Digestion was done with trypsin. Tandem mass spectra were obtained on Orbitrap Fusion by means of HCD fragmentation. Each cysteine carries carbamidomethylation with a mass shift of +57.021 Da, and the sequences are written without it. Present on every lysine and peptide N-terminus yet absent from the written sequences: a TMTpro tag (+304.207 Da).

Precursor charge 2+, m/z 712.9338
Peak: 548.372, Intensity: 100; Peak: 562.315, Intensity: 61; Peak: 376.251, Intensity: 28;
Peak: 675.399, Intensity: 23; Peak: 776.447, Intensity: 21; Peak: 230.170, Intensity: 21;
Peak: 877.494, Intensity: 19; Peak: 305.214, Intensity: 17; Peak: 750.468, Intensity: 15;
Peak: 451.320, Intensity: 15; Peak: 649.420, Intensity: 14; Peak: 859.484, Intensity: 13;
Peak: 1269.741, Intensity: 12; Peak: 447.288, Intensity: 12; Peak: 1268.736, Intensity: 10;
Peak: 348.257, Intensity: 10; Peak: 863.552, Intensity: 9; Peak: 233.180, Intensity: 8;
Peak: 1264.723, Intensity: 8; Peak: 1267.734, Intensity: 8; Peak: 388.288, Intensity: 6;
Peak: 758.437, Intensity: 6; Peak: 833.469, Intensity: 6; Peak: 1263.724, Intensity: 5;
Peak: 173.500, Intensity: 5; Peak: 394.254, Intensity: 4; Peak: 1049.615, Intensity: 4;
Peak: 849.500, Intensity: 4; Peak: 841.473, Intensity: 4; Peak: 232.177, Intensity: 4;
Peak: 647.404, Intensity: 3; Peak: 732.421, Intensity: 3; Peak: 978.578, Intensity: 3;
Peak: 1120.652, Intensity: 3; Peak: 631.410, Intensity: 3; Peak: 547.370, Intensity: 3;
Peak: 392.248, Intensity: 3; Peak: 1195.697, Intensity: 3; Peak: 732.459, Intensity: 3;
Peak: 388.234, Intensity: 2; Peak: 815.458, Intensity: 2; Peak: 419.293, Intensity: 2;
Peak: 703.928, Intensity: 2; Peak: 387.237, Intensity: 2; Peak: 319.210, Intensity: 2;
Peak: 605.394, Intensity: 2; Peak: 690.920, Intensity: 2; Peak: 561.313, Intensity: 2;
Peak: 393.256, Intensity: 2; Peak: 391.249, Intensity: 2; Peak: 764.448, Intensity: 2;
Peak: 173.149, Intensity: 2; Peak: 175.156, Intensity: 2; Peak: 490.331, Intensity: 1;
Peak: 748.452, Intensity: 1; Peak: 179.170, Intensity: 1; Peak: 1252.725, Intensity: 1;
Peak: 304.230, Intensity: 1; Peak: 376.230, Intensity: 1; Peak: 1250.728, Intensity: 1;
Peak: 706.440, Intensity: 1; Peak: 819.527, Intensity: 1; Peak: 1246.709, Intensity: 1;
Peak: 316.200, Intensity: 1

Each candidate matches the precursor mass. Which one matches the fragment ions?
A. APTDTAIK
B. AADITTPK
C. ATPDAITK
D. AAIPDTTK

B = AADITTPK.

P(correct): 99%
Peaks accounted for:
m/z 305.214: cleaved tag
m/z 348.257: a1
m/z 376.251: b1
m/z 419.293: a2
m/z 447.288: b2
m/z 451.320: y1
m/z 548.372: y2
m/z 562.315: b3
m/z 631.410: y3-18
m/z 647.404: a4
m/z 649.420: y3
m/z 675.399: b4
m/z 703.928: parent-18^2
m/z 732.459: y4-18
m/z 748.452: a5
m/z 750.468: y4
m/z 758.437: b5-18
m/z 776.447: b5
m/z 849.500: a6
m/z 859.484: b6-18
m/z 863.552: y5
m/z 877.494: b6
m/z 978.578: y6
m/z 1049.615: y7